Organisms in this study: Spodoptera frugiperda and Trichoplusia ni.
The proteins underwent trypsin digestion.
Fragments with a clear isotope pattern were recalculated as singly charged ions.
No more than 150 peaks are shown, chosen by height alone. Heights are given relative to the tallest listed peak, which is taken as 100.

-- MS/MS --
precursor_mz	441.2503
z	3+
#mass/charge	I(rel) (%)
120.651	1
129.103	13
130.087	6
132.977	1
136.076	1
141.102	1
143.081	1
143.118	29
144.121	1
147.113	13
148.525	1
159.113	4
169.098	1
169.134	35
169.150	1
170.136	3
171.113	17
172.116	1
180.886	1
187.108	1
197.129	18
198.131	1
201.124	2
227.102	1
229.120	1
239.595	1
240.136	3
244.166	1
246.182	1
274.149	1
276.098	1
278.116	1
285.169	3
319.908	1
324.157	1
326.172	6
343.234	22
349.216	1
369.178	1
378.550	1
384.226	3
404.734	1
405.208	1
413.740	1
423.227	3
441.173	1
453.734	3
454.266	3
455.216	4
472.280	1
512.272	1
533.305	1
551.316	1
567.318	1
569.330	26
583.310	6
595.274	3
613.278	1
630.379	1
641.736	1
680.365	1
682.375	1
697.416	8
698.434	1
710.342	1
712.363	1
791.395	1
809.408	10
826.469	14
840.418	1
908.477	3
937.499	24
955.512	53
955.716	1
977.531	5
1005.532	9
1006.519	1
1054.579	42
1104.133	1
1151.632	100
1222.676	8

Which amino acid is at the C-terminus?
That is lysine (K).

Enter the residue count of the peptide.
Residues: 12.

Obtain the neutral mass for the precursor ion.
Taking the proton mass 1.00728 off the m/z and then multiplying by 3 gives 1320.729 Da.

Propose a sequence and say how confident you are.
VAPVEEKPEPVK (confident, 99%)

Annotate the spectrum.
mz,ion
147.113,y(1)
246.182,y(2)
343.234,y(3)
472.280,y(4)
569.330,y(5)
285.169,y(5)(2+)
349.216,y(6)(2+)
826.469,y(7)
413.740,y(7)(2+)
955.512,y(8)
1054.579,y(9)
1151.632,y(10)
1222.676,y(11)
171.113,b(2)
129.103,y(1)-H2O
130.087,y(1)-NH3
454.266,y(4)-H2O
551.316,y(5)-H2O
404.734,y(7)-H2O(2+)
937.499,y(8)-H2O
567.318,y(10)-H2O(2+)
143.118,a(2)
141.102,int. AP-CO
169.098,int. AP
169.134,int. PV-CO
197.129,int. PV
201.124,int. VE-CO
227.102,int. PE
229.120,int. VE
324.157,int. PEP
326.172,int. PVE
423.227,int. PEPV
455.216,int. PVEE
583.310,int. PVEEK
680.365,int. PVEEKP
144.121,a(2)+i
170.136,int. PV-CO+i
172.116,b(2)+i
198.131,int. PV+i

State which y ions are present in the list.
y1, y2, y3, y4, y5, y6, y7, y8, y9, y10 and y11.

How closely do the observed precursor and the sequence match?
Since the calculated m/z is 441.2502, the error works out to +0.1 ppm.

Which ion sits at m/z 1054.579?
m/z: 1054.579 | Ion: y(9) | Description: the last 9 residues (VEEKPEPVK), charge 1+